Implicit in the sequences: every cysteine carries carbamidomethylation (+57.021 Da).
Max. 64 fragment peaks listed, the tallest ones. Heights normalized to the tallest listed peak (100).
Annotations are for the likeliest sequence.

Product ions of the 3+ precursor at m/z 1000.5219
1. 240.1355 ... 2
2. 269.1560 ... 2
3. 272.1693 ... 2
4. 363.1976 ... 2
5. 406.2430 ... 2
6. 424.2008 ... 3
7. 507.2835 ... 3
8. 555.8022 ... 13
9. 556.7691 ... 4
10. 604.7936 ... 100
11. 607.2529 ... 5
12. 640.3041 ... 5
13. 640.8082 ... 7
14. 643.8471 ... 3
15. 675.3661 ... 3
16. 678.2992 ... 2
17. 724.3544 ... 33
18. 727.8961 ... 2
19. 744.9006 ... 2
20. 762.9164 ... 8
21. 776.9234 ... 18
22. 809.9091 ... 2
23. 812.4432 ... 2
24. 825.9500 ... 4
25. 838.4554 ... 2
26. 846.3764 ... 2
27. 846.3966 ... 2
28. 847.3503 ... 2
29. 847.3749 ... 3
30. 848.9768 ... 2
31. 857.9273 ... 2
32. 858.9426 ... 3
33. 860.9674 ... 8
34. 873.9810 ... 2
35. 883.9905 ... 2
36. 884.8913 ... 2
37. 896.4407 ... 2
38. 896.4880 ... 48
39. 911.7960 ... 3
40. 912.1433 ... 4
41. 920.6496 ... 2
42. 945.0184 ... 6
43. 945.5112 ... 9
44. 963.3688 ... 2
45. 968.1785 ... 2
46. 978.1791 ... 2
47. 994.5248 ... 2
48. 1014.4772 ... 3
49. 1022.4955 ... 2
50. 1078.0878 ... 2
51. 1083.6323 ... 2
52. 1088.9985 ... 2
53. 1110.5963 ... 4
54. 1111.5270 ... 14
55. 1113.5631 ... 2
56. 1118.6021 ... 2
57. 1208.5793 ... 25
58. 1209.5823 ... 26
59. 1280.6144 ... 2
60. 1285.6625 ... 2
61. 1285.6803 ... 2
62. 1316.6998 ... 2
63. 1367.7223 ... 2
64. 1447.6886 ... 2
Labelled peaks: y2 +PR = 272.1693, y5 +PAS(+79.97) = 607.2529, y6 +A = 678.2992, y8 +PA = 846.3966, y10 +PA = 1014.4772, y11 +P = 1111.5270, y12 +P = 1208.5793, y12 2+ = 604.7936, y13 2+ +A = 640.3041, y15 +PA = 1447.6886, y15 2+ = 724.3544, y18 2+ +PGL = 857.9273, y21 2+ +EEA = 1022.4955, b13 = 1285.6803, b16 2+ +PGL = 776.9234, b18 2+ +PA = 860.9674, b19 2+ +A = 896.4880, b20 2+ +P = 945.0184, y11-H3PO4 2+ = 507.2835, y12-H3PO4 = 1110.5963, y12-H3PO4 2+ = 555.8022, y15-H3PO4 2+ = 675.3661, precursor-H2O 3+ = 994.5248, internal PAA = 240.1355, y13 2+ isotope = 640.8082, y12 isotope = 1209.5823
Interpretation: APVPAPGLRPEEAPGLPAAPPPAPAAPAS(+79.97)PR, highly likely, 90%
Modified residues: phosphorylation on S29
Elemental formula: C133H212N37O40P
Mass error: +0.3 ppm
Cleavages seen: 11 of 30
From protein: Forkhead box protein Q1 (FOXQ1, Q9C009)
Residues: 220-250
Taxon: Homo sapiens
Precursor neutral mass: 2998.544 Da

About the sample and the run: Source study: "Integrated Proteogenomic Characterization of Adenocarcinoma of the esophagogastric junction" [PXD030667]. The sample material stems from Homo sapiens. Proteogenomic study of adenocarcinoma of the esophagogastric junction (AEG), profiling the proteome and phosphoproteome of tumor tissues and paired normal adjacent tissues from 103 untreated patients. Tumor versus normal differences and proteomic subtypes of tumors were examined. The digest was prepared with trypsin. For these measurements the instrument was autoflex.